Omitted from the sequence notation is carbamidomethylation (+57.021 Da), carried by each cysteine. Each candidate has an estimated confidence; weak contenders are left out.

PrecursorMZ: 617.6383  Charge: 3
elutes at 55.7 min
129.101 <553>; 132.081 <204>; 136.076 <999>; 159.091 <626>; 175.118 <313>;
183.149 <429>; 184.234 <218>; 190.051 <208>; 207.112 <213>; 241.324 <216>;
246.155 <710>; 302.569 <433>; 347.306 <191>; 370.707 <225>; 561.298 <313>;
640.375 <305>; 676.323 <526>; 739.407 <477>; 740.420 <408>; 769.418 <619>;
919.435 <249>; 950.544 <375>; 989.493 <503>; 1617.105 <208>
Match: ARLLADEYGWDVTDAR
Estimated confidence: near certain
Modified residues: none
Formula: C81H123N23O27
Theoretical neutral mass: 1849.8959 Da
Error: -1.5 ppm
Intensity explained: 52%
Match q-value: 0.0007
From protein: Elongation factor 2 (ASPBRDRAFT_400991, A0A1L9UWY7)
Residues: 605-620
Taxon: Aspergillus brasiliensis
Order not shown by the fragments: A1-D6, Y8-G9, V12-D14
Peak annotations:
175.118	y1
246.155	y2
561.298	y5
676.323	y6
640.375	b6
769.418	b7
989.493	b9
136.076	Imm-Y
159.091	Imm-W

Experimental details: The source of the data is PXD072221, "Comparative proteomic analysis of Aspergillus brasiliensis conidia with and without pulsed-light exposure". The sample was prepared from Aspergillus brasiliensis CBS 101740. Conditions of this sample: strain: CBS 101740; material: conidia; treatment: pulsed light; dose: 1.24 J/cm2. Digestion was done with trypsin. Instrument of acquisition: Q Exactive HF.